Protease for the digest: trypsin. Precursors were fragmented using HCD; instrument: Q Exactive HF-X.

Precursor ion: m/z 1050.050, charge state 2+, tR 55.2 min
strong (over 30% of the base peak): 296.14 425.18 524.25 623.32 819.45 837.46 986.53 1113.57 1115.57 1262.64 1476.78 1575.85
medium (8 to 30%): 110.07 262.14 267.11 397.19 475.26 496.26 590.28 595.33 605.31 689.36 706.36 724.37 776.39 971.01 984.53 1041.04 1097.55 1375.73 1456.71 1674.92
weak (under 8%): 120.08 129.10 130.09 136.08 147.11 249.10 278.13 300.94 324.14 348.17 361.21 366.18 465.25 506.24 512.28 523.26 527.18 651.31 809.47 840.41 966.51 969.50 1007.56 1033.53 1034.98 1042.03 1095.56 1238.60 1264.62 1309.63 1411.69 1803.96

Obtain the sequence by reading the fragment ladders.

Charge 2+ and m/z 1050.050 put the neutral mass of the precursor at 2098.085 Da.

We read the y series from the C-terminus, starting from water plus a proton (19.018):
y1 147.11: +128.09 = K
y2 262.14: +115.03 = D
y3 361.21: +99.07 = V
y4 475.26: +114.05 = N
y5 590.28: +115.02 = D
y6 689.36: +99.08 = V
y7 776.39: +87.03 = S
y9 986.53: +210.14 = a gap consistent with L/I + P
y10 1115.57: +129.04 = E
y11 1262.64: +147.07 = F
y12 1375.73: +113.09 = L/I
y13 1476.78: +101.05 = T
y14 1575.85: +99.07 = V
y15 1674.92: +99.07 = V
y16 1803.96: +129.04 = E
Spacing between the final y ion and MH+: 295.13 = a gap, left open

The b series goes from the N-terminus, and its starting value is a proton (1.007):
b? 296.14: +295.13 = a gap, left open
b? 425.18: +129.04 = E
b? 524.25: +99.07 = V
b? 623.32: +99.07 = V
b? 724.37: +101.05 = T
b? 837.46: +113.09 = L/I
b? 984.53: +147.07 = F
b? 1113.57: +129.04 = E

Reading, N- to C-terminus: <gap 295.13>EVVTLFE<gap 210.14>SVDNVDK (unresolved stretches are given as masses). I and L are not distinguished.

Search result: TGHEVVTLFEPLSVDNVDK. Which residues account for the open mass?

TGH weighs 295.128, for the gap of 295.13.
PL weighs 210.137, for the gap of 210.14.
Peptide mass: 2098.058 Da (calculated).

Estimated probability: 99%
Fragment annotation: 524.25: b5, 623.32: b6, 425.18: b4, 986.53: y9, 1262.64: y11, 1476.78: y13, 296.14: b3, 1575.85: y14, 837.46: b8, 1115.57: y10, 819.45: b8-H2O, 1113.57: b10, 724.37: b7, 1375.73: y12, 984.53: b9, 475.26: y4, 110.07: imm H, 706.36: b7-H2O, 590.28: y5, 496.26: a5, 776.39: y7, 1674.92: y15, 262.14: y2, 1041.04: precursor-H2O++, 971.01: y17++, 595.33: a6, 397.19: a4, 267.11: HE internal, 605.31: b6-H2O, 1097.55: y10-H2O, 689.36: y6, 147.11: y1, 129.10: y1-H2O, 506.24: b5-H2O, 366.18: HEV internal, 1803.96: y16, 969.50: y9-NH3, 278.13: b3-H2O, 512.28: PLSVD internal, 465.25: HEVV internal, 348.17: HEV-H2O internal, 120.08: imm F, 130.09: y1-NH3, 361.21: y3, 966.51: b9-H2O, 249.10: HE-H2O internal, 1095.56: b10-H2O, 324.14: GHE internal